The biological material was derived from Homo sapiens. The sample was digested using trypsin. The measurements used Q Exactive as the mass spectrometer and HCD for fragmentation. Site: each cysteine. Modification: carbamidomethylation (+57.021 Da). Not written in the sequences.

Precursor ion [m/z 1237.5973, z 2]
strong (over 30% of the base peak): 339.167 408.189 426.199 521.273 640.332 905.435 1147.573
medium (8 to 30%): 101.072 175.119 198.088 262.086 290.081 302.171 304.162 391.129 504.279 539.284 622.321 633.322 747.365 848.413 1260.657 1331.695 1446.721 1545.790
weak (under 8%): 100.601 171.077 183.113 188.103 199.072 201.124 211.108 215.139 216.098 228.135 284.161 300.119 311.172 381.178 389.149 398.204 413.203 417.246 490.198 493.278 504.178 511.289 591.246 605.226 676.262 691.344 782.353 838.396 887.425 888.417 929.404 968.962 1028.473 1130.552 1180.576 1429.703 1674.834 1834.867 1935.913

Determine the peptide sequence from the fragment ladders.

Given a precursor m/z of 1237.5973 and a charge of 2+, the neutral mass equals 2473.180 Da.

y ions, from the C-terminus, starting at water plus a proton (19.018):
y1 175.119: +156.101 = R
y2 304.162: +129.043 = E
y3 417.246: +113.084 = L/I
y4 504.279: +87.033 = S
y5 633.322: +129.043 = E
y6 747.365: +114.043 = N
y7 848.413: +101.048 = T
y8 905.435: +57.022 = G
y ion 1147.573: +242.138 = a gap, perhaps E + L/I, or K + N
y ion 1260.657: +113.084 = L/I
y ion 1331.695: +71.038 = A
y ion 1446.721: +115.026 = D
y ion 1545.790: +99.069 = V
y ion 1674.834: +129.044 = E
y ion 1834.867: +160.033 = C(+57.02)
y ion 1935.913: +101.046 = T
Final y -> MH+: 538.27 = an unresolved gap

Take a proton (1.007) as the start and read the b series from the N-terminus:
b ion 211.108: +210.101 = an unresolved gap
b ion 339.167: +128.059 = Q
b ion 426.199: +87.032 = S
b ion 539.284: +113.085 = L/I
b ion 640.332: +101.048 = T
b ion 929.404: +289.072 = a gap, perhaps C(+57.02) + E
b ion 1028.473: +99.069 = V

What the steps support is [gap 210.101]QSLTCEVDAL[gap 242.138]GTNESLER; they leave the rest open. I and L are not distinguished.

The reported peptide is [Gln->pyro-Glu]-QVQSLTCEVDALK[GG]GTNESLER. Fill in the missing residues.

210.101 = [Gln->pyro-Glu]-QV (calculated 210.100)
242.138 = K[GG] (calculated 242.138)
The peptide's calculated mass is 2473.175 Da.

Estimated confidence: 99%
Peak annotations:
| m/z | ion |
|---|---|
| 101.072 | Imm-Q |
| 175.119 | y1 |
| 183.113 | a2 |
| 188.103 | internal QS-CO |
| 198.088 | internal QS-H2O |
| 201.124 | internal SL |
| 211.108 | b2 |
| 215.139 | internal LT |
| 216.098 | internal QS |
| 228.135 | internal VQ |
| 262.086 | internal TC |
| 284.161 | internal SLT-H2O |
| 290.081 | internal CE |
| 302.171 | internal SLT |
| 304.162 | y2 |
| 311.172 | a3 |
| 339.167 | b3 |
| 389.149 | internal CEV |
| 391.129 | internal TCE |
| 398.204 | a4 |
| 408.189 | b4-H2O |
| 417.246 | y3 |
| 426.199 | b4 |
| 490.198 | internal TCEV |
| 504.178 | internal CEVD |
| 504.279 | y4 |
| 511.289 | a5 |
| 521.273 | b5-H2O |
| 539.284 | b5 |
| 622.321 | b6-H2O |
| 633.322 | y5 |
| 640.332 | b6 |
| 747.365 | y6 |
| 782.353 | b7-H2O |
| 848.413 | y7 |
| 887.425 | y8-H2O |
| 905.435 | y8 |
| 929.404 | b8 |
| 1028.473 | b9 |
| 1130.552 | y9-NH3 |
| 1147.573 | y9 |
| 1260.657 | y10 |
| 1331.695 | y11 |
| 1429.703 | y12-NH3 |
| 1446.721 | y12 |
| 1545.790 | y13 |
| 1674.834 | y14 |
| 1834.867 | y15 |
| 1935.913 | y16 |